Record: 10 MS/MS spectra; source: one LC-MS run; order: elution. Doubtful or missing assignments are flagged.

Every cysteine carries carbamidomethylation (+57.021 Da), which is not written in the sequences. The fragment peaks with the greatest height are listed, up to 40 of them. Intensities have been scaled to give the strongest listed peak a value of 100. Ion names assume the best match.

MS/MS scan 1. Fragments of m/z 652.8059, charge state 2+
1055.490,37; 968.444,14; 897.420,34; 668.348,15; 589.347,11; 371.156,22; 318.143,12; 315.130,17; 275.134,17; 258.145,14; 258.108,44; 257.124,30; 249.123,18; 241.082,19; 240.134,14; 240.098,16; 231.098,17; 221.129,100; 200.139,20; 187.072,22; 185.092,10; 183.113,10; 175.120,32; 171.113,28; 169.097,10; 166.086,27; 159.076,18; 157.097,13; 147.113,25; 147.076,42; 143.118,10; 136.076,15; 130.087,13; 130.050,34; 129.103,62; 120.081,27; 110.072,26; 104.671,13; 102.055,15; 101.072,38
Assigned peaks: y1 +R (175.120), y5 (668.348), y8 +GGD (897.420), y10 +SA (1055.490), b2 +TF (249.123), b3-H2O (318.143), a2 (221.129), E immonium (102.055), H immonium (110.072), F immonium (120.081)
Peptide call: TFSAGGDLNHER selected as M+1 (0.85)
Formula: C54H82N18O20 | Explained intensity: 33% | Bonds covered: 4 of 11 | Protein: Enoyl-CoA hydratase/isomerase family protein (L490_4588, A0ABR4RKH9)

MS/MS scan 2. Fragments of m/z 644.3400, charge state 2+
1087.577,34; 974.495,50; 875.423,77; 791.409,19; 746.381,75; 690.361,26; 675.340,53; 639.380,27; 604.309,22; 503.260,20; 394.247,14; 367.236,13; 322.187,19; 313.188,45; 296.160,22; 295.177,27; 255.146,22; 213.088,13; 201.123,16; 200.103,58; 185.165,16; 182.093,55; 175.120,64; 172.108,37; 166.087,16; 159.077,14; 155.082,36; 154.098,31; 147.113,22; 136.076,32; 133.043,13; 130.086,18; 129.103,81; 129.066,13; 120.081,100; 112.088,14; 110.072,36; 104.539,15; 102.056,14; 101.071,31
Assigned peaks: y1 +R (175.120), y5 (503.260), y6 +T (604.309), y7 +A (675.340), y8 +A (746.381), y9 +E (875.423), y10 +V (974.495), y11 +L (1087.577), b2 +QA (200.103), b3 +L (313.188), y2-NH3 (255.146), b2-H2O (182.093), b3-H2O (295.177), b3-NH3 (296.160), b4-H2O (394.247), a1 (101.071), a2 (172.108), E immonium (102.056), R-NH3 immonium (112.088)
Peptide call: QALVEAATSGSPR selected as M+1 (0.99)
Formula: C53H91N17O20 | Explained intensity: 56% | Bonds covered: 8 of 12 | Protein: Dihydroorotase (pyrC_1, A0ABR4RA42)

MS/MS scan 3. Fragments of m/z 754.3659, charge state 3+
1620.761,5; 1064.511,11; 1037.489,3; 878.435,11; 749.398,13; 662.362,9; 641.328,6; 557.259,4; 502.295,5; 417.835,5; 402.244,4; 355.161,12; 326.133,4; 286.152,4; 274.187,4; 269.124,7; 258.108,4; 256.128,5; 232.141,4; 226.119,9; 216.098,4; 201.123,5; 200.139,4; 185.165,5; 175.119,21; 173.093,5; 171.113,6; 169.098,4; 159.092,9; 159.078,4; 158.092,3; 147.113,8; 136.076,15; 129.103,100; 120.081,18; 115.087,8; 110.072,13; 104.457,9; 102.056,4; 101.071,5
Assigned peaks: y1 +R (175.119), y2 +G (232.141), y4 +GL (402.244), y6 +PY (662.362), y7 +S (749.398), y8 +E (878.435), y9 +W (1064.511), y14 (1620.761), b2 +SA (159.078), b6 (641.328), y1-NH3 (158.092), int. PQE (355.161), int. PDDTK (557.259), Q immonium (101.071), E immonium (102.056), Y immonium (136.076), W immonium (159.092)
Peptide call: SAKPQEPDDTKWESPYGLGR (0.90)
Formula: C99H149N27O34 | Explained intensity: 37% | Bonds covered: 9 of 19 | Protein: Cysteine--tRNA ligase (cysS, Q7WLL0)

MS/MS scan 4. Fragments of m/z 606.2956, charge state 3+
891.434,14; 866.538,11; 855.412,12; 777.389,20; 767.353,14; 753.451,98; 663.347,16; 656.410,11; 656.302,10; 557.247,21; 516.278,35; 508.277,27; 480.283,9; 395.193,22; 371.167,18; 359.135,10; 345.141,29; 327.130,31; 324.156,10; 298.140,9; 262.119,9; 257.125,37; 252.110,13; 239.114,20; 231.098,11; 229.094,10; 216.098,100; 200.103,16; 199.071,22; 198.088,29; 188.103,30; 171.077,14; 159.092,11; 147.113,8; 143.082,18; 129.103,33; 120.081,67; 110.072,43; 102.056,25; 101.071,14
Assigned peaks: y2 +HT (257.125), y3 +N (371.167), y4 +W (557.247), y7 +AQV (855.412), b6 (516.278), b7 +F (663.347), b8 +N (777.389), b9 +N (891.434), y1-H2O (102.056), y2-H2O (239.114), y6-NH3 (767.353), b3-H2O^2 (143.082), b5-H2O^2 (200.103), int. NN (229.094), int. NH (252.110), int. FN (262.119), Q immonium (101.071), H immonium (110.072), F immonium (120.081), W immonium (159.092)
Peptide call: KSSGGVFNNAAQVWNHT (0.99)
Formula: C79H117N25O25 | Explained intensity: 45% | Bonds covered: 8 of 16 | Protein: Superoxide dismutase (sodB, A0ABR4RCA7)

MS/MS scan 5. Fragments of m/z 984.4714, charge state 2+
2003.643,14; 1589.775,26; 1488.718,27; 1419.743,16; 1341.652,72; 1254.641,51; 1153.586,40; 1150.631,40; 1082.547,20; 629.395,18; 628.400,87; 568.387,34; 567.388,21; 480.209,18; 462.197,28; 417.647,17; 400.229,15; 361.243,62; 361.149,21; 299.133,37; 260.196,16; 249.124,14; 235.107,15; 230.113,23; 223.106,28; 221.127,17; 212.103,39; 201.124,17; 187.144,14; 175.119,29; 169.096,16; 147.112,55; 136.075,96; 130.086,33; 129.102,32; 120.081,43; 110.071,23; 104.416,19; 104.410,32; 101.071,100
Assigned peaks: y1 +K (147.112), y2 +I (260.196), y3 +T (361.243), y6 +PAV (628.400), y10 (1082.547), y11 +A (1153.586), y12 +T (1254.641), y13 +S (1341.652), y14 +F (1488.718), y15 +T (1589.775), b4 (480.209), y1-H2O (129.102), y1-NH3 (130.086), b3-H2O (361.149), b4-H2O (462.197), a2 (223.106), int. PA (169.096), int. VT (201.124), int. QT-H2O (212.103), int. TF-CO (221.127), int. QT (230.113), int. FS (235.107), int. TF (249.124), Q immonium (101.071), F immonium (120.081), Y immonium (136.075)
Peptide call: YSQTFSTAD(-h2o)DNQPAVTIK (0.45); YSQTFSTADD(-h2o)NQPAVTIK (0.45)
Protein: Chaperone protein DnaK (dnaK, Q7WGI4)

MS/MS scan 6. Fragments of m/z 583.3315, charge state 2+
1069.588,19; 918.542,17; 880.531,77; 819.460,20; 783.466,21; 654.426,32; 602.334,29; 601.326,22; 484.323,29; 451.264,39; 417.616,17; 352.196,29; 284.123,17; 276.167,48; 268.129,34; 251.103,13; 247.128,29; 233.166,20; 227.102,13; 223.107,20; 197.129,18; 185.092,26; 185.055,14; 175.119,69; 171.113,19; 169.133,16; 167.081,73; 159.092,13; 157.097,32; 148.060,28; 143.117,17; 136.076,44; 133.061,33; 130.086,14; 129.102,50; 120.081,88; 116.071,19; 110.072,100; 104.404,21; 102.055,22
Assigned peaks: y1 +R (175.119), y4 +PVL (484.323), y6 +GL (654.426), y7 +E (783.466), y8 +P (880.531), b2 +PS (185.092), b2-H2O (167.081), b3-H2O (268.129), a2 (157.097), int. PEG (284.123), E immonium (102.055)
Peptide call: PSTPEGLPVLR (0.99)
Formula: C52H88N14O16 | Explained intensity: 34% | Bonds covered: 6 of 10 | Protein: Large ribosomal subunit assembly factor BipA (typA, A0ABR4RCL0)

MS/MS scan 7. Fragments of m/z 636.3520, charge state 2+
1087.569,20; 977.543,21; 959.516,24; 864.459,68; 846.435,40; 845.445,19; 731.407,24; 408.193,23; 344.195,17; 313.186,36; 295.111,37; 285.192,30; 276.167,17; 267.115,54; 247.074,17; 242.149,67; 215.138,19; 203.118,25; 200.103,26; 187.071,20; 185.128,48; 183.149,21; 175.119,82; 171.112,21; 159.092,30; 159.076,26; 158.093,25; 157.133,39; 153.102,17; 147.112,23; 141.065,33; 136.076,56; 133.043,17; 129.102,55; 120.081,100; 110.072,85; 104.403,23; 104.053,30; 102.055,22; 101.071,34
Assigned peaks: y1 +R (175.119), y2 +T (276.167), y7 (731.407), y8 +D (846.435), y9 +I (959.516), y11 +GA (1087.569), b2 +LA (185.128), b3 +G (242.149), b4 +A (313.186), y1-NH3 (158.093), a2 (157.133), a4 (285.192), int. AGA (200.103)
Peptide call: LAGAIDAAIAQ(deam)TR (0.95)
Formula: C54H94N16O19 | Explained intensity: 34% | Bonds covered: 7 of 12 | Protein: Aminotransferase, class III (L490_3054, A0ABR4RB71)

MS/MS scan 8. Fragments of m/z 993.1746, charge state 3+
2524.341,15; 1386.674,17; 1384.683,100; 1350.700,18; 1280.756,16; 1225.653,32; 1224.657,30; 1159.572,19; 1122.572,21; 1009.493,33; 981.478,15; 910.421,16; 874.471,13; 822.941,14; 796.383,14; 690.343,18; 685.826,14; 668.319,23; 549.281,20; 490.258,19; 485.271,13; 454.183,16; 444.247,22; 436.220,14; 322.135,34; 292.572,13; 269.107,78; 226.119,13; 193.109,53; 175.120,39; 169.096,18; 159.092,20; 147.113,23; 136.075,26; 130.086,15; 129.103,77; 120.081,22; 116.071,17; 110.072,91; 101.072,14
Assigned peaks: y1 +R (175.120), y4 +EVS (490.258), y6 +AE (690.343), y8 +IA (874.471), y11 +NGN (1159.572), y14 +PGA (1384.683), b2 +HM (269.107), b4 +AN (454.183), b6 +TL (668.319), b8 +GA (796.383), b9 +N (910.421), b10 +V (1009.493), b11 +L (1122.572), b3-H2O (322.135), int. PGA (226.119), H immonium (110.072)
Peptide call: HMANTLGANVLIDNKPGANGNIAAEEVSR selected as M+1 (0.98)
Formula: C124H206N40O43S | Explained intensity: 51% | Bonds covered: 13 of 28 | Protein: Tripartite tricarboxylate transporter family receptor (L490_4580, A0ABR4RLJ1)

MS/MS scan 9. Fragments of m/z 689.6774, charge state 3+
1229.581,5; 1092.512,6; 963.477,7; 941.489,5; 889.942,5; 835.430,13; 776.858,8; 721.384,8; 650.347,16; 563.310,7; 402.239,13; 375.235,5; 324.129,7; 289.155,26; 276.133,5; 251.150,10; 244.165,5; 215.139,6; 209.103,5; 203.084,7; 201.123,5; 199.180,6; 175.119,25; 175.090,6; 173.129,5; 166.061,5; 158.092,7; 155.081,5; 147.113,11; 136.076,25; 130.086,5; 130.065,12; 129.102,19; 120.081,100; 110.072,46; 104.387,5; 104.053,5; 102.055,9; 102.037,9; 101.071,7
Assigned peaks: y1 +R (175.119), y3 +TV (375.235), y5 +TS (563.310), y6 +S (650.347), y7 +A (721.384), y8 +N (835.430), y9 +Q (963.477), y11 +HE (1229.581), y14^2 +HAD (776.858), y16^2 +IL (889.942), b2 +(fo)-IF (289.155), b3 +I (402.239), y1-NH3 (158.092), int. TV-CO (173.129), int. TV (201.123), int. HA (209.103), int. LH (251.150), int. HAD (324.129), Q immonium (101.071), E immonium (102.055), H immonium (110.072), F immonium (120.081)
Peptide call: (fo)-IFILHADHEQNASTSTVR (0.85)
Formula: C89H139N27O30 | Explained intensity: 70% | Bonds covered: 11 of 17 | Protein: Citrate synthase (gltA, A0ABR4RII2)

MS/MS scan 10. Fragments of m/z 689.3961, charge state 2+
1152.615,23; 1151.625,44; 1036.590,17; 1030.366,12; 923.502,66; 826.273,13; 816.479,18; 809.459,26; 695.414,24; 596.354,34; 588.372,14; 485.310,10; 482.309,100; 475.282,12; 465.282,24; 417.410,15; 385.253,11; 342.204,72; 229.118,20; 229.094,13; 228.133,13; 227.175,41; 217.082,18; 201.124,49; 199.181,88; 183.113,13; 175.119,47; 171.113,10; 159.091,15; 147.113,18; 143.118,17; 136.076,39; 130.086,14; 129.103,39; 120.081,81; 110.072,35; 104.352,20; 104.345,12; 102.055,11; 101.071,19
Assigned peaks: y1 +R (175.119), y3 +PL (385.253), y4 +P (482.309), y5 +N (596.354), y6 +V (695.414), y7 +N (809.459), y8 +N (923.502), y9 +I (1036.590), y10 +D (1151.625), b2 +LL (227.175), b3 +D (342.204), y4-NH3 (465.282), a2 (199.181), int. LD-CO (201.124), int. IN (228.133), int. NN (229.094), int. LD (229.118)
Peptide call: LLDINNVNPPLR (0.99)
Formula: C61H104N18O18 | Explained intensity: 59% | Bonds covered: 9 of 11 | Protein: Class II glutamine amidotransferase (L490_4662, A0ABR4RL81)

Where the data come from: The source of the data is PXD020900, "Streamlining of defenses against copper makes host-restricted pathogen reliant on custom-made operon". The material is from Bordetella bronchiseptica. Sample details: material: cells; medium: Stainer-Scholte medium. Digestion of the proteins employed trypsin. The instrument was Q Exactive.